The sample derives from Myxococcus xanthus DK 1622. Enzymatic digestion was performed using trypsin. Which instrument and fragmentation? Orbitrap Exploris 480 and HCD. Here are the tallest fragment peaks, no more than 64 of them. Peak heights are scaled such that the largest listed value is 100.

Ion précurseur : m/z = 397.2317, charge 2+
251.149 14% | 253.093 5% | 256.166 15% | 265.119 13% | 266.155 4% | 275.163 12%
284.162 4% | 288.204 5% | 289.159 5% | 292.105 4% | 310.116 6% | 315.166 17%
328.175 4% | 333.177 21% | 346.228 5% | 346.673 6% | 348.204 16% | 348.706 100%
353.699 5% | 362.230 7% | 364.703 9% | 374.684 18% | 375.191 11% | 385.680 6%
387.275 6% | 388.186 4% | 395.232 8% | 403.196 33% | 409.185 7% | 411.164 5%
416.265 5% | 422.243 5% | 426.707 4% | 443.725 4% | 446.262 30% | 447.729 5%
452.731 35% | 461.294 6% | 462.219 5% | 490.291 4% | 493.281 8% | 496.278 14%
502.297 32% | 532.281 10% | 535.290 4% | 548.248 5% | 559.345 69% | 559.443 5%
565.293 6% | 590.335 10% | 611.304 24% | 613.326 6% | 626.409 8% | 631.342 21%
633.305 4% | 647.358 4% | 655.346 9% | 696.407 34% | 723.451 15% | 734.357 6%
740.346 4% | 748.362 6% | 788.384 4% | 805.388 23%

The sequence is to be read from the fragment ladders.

The precursor has m/z 397.2317 and charge 2+, which gives a neutral mass of 792.449 Da.

y series, C-terminal end first, starting from the mass of water plus a proton (19.018):
y 333.177: +314.159 = perhaps K + W (order unknown)
y 446.262: +113.085 = L/I
y 559.345: +113.083 = L/I
y 696.407: +137.062 = H
Going from the last y ion to the whole peptide (MH+): 97.05 = P

For the b series, read from the N-terminus and start from a proton (1.007):
b 348.204: +347.197 = a gap of unknown composition
b 461.294: +113.090 = L/I
b 590.335: +129.041 = E
b 647.358: +57.023 = G
Gap between the last b ion and the whole peptide (MH+, less water): 128.09 = K

The matched sequence, PHIIEGK, has a theoretical mass of 792.449 Da. The ladders do not distinguish L from I.

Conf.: very strong
Fragment assignments: 315.166 y3-18; 333.177 y3; 348.204 b3; 348.706 y6^2+; 446.262 y4; 461.294 b4; 493.281 internal HIIE; 559.345 y5; 590.335 b5; 647.358 b6; 696.407 y6